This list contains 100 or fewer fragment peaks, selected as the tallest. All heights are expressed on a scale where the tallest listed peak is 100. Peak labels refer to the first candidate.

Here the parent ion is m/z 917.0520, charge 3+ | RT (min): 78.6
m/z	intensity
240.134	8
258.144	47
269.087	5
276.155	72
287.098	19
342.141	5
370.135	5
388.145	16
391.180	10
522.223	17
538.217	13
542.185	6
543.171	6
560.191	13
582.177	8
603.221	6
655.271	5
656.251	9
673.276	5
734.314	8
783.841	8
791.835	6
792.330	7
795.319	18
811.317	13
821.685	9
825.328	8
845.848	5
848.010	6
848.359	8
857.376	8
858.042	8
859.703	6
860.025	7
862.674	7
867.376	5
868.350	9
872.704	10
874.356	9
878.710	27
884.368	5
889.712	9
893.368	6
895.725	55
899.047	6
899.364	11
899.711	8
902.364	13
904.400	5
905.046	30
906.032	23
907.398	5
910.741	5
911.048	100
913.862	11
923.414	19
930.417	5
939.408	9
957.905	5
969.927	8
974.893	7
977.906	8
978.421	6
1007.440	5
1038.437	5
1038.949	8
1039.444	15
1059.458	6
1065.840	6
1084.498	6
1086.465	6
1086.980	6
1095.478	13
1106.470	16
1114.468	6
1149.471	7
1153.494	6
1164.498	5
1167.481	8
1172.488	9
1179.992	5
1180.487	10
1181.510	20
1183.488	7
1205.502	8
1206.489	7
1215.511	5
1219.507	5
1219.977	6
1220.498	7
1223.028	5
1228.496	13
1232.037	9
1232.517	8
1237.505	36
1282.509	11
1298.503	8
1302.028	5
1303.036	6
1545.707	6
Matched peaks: none
Proposed peptide: not identified
Measured neutral mass: 2748.134 Da

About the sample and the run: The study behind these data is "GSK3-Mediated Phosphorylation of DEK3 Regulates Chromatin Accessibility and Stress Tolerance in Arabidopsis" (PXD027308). Source species: Arabidopsis thaliana. The sample: material: seedling nuclei; time: 10 days old; genotype: DEK3-GFP wild type; treatment: GFP immunoprecipitation; extract: anti-GFP pull-down of cross-linked nuclear extract. The peptides result from digestion with trypsin. Instrument used: Q Exactive. Fragmentation used: HCD.